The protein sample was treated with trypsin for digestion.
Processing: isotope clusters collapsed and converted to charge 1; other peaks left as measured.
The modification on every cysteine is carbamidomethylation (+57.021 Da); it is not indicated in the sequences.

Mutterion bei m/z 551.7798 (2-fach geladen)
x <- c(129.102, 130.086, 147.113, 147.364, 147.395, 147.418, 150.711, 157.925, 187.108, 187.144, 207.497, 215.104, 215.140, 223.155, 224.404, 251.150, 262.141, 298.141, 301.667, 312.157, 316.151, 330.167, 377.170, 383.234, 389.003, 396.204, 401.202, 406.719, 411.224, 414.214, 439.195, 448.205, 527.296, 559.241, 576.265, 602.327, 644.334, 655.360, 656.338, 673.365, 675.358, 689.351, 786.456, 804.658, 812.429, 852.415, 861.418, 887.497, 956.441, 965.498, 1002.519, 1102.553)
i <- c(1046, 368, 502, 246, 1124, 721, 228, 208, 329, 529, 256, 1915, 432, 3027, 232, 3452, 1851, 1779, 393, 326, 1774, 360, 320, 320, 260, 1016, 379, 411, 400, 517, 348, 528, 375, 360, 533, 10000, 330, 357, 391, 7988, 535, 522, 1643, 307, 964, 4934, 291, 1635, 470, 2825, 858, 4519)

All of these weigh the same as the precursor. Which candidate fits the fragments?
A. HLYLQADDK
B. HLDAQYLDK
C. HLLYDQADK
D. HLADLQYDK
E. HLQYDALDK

Best fit: A

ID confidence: 99%
Peak assignments: y1-H2O 129.102, y1-NH3 130.086, y1 147.113, a2 223.155, b2 251.150, y2 262.141, y3 377.170, b3-H2O 396.204, b3 414.214, y4 448.205, b4 527.296, y5-NH3 559.241, y5 576.265, b5 655.360, y6 689.351, y7 852.415, b8 956.441, y8 965.498, p 1102.553